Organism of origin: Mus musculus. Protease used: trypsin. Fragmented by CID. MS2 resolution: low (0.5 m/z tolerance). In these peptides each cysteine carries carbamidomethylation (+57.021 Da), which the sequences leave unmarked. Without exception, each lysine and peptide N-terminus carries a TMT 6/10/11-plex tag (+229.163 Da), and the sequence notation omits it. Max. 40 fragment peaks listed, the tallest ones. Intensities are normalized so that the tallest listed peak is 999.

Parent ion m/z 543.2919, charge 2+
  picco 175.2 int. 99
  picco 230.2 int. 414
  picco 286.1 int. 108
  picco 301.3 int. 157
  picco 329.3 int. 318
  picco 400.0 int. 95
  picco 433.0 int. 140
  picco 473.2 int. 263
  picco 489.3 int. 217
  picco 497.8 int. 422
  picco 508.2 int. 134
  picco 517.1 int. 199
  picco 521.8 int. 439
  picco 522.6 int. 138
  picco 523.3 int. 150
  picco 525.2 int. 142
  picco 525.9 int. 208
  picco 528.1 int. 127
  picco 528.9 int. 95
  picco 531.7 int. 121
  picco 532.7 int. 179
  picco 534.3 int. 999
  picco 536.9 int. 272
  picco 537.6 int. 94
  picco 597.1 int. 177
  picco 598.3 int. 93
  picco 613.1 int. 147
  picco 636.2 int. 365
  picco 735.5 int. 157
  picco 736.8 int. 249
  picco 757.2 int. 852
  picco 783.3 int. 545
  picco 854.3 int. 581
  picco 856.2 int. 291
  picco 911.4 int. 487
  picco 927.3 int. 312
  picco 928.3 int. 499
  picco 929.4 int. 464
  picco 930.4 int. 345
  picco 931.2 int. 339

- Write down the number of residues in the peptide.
  The peptide is 7 residues long.

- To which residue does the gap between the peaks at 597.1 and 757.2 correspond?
  The distance between the peaks is 160.1, which fits the residue mass of cysteine (C) with carbamidomethylation, 160.0.

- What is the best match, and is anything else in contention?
  VCFFAGR (99%)

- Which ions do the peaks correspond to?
  y1 at 175.2 | y3-NH3 at 286.1 | a1 at 301.3 | b1 at 329.3 | y4-NH3 at 433.0 | b2 at 489.3 | parent-H2O++ at 534.3 | y5 at 597.1 | y5 13C at 598.3 | b3 at 636.2 | y6 at 757.2 | b4 at 783.3 | b5 at 854.3 | b6 at 911.4